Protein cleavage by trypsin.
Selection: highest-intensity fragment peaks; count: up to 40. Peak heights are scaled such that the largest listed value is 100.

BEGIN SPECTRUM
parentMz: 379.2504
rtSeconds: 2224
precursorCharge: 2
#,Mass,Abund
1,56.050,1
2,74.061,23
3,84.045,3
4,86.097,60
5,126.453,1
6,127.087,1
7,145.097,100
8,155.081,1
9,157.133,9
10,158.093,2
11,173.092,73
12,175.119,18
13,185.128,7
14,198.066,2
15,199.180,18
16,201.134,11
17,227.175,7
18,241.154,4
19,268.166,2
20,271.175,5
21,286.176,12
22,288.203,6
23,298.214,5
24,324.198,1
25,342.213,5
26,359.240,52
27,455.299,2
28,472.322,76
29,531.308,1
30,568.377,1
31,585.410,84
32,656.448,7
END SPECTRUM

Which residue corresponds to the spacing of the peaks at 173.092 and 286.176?
The residue matching the gap of 113.084 is leucine or isoleucine (L/I), residue mass 113.084.

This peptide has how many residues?
The peptide has 7 residues.

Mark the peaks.
m/z 74.061: a1
m/z 86.097: L/I immonium
m/z 145.097: a2
m/z 155.081: b2-18
m/z 157.133: int AL-28
m/z 158.093: y1-17
m/z 173.092: b2
m/z 175.119: y1
m/z 185.128: int AL
m/z 199.180: int LL-28
m/z 227.175: int LL
m/z 268.166: b3-18
m/z 271.175: y2-17
m/z 286.176: b3
m/z 288.203: y2
m/z 298.214: int ALL
m/z 342.213: y3-17
m/z 359.240: y3
m/z 455.299: y4-17
m/z 472.322: y4
m/z 568.377: y5-17
m/z 585.410: y5
m/z 656.448: y6

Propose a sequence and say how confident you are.
TALLAIR
Assignment confidence: 99%

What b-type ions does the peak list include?
b2 and b3.